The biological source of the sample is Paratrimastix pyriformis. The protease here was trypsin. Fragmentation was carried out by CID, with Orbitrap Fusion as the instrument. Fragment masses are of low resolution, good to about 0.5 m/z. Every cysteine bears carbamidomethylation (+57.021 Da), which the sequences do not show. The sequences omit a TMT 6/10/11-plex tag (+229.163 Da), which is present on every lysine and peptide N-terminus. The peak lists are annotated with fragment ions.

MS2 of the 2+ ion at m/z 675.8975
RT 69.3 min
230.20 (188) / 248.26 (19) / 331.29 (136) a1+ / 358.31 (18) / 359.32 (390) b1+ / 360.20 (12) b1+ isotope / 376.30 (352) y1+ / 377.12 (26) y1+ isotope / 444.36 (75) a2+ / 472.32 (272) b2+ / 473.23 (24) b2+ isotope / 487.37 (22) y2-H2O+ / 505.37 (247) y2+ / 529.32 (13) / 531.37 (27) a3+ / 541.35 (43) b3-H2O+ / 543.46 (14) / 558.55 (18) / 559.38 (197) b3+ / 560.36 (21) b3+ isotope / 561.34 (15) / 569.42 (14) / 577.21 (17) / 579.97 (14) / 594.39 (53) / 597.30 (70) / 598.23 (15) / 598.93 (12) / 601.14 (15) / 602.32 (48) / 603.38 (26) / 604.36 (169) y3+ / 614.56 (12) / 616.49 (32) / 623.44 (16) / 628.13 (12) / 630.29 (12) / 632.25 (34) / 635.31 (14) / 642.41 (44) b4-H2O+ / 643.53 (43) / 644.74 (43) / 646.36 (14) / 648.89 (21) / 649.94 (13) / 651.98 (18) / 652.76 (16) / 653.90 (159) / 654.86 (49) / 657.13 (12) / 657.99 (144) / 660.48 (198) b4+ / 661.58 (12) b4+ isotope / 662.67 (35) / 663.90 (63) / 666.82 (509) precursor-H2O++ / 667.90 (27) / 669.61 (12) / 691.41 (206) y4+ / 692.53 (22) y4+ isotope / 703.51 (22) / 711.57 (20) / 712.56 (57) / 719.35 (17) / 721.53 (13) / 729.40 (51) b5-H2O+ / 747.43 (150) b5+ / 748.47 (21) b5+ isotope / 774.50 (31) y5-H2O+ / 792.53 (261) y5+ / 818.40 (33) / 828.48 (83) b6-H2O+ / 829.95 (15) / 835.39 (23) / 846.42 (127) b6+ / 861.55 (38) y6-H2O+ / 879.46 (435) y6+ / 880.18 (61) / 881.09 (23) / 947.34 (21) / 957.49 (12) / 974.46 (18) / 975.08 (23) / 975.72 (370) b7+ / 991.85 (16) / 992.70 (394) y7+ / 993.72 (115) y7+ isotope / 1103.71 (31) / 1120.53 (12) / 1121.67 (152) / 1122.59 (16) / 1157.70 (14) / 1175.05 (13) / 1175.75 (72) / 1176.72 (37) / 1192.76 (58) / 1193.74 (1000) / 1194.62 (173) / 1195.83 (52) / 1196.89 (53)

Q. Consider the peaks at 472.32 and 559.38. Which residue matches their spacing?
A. The step is 87.06; serine (S) has residue mass 87.03 and matches it.

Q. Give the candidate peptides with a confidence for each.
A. ELSTSVEK
Probability correct: 99%

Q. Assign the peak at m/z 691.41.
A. Ion y4+ is the peak at m/z 691.41: the last 4 residues (SVEK), charge 1+.

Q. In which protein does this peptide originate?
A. Uncharacterized protein (PAPYR_2490, A0ABQ8UQD2), residues 275 to 282.

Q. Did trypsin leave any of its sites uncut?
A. Missed cleavages: none.

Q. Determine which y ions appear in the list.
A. y1, y2, y3, y4, y5, y6 and y7.